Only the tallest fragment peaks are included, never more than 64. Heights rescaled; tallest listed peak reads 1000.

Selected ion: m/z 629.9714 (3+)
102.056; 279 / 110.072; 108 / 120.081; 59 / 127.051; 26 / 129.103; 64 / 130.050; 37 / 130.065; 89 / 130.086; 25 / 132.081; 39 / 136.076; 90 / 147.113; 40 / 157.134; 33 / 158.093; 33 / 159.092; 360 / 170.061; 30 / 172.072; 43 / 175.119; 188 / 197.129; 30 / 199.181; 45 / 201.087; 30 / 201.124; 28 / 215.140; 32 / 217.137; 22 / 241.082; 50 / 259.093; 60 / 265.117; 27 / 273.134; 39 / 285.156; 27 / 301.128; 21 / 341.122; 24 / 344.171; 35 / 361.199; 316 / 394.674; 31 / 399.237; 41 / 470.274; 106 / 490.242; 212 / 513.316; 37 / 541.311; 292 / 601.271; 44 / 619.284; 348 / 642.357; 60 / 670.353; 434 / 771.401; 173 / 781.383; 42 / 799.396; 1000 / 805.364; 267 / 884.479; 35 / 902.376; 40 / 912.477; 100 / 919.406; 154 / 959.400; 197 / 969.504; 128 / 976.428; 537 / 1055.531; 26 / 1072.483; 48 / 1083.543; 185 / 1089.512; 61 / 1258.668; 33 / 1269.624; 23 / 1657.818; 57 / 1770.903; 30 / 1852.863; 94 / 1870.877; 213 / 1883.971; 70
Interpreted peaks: y_1 +R 175.119 | y_2 +W 361.199 | y_3 +E 490.242 | y_4 +E 619.284 | y_5 +W 805.364 | y_6 +N 919.406 | y_7 +G 976.428 | y_8 +L 1089.512 | b_3 +RLE 399.237 | b_4 +A 470.274 | b_5 +A 541.311 | b_6 +E 670.353 | b_7 +E 799.396 | b_8 +L 912.477 | b_9 +G 969.504 | b_10 +N 1083.543 | b_11 +W 1269.624 | y_1-NH3 158.093 | y_2-NH3 344.171 | y_4-H2O 601.271 | y_5-NH3^2 394.674 | y_6-NH3 902.376 | y_7-NH3 959.400 | y_8-NH3 1072.483 | b_7-H2O 781.383 | a_5 513.316 | a_6 642.357 | a_7 771.401 | int GN 172.072 | int EA 201.087 | int EE-H2O 241.082 | int EE 259.093 | int NW-CO 273.134 | int LGN 285.156 | int NW 301.128 | immonium E 102.056 | immonium W 159.092
Suggested sequence: RLEAAEELGNWEEWR (confident, 99%)
Modified residues: none | Chemical formula: C83H122N24O27 | Mass error: +0.7 ppm | Explained intensity: 81% | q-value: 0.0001 | Protein: Lactate utilization protein B (lutB, O07021) | Location: 38-52

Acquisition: In terms of species, the sample is from Bacillus subtilis subsp. subtilis str. 168. Proteolysis: trypsin. MS used: Q Exactive.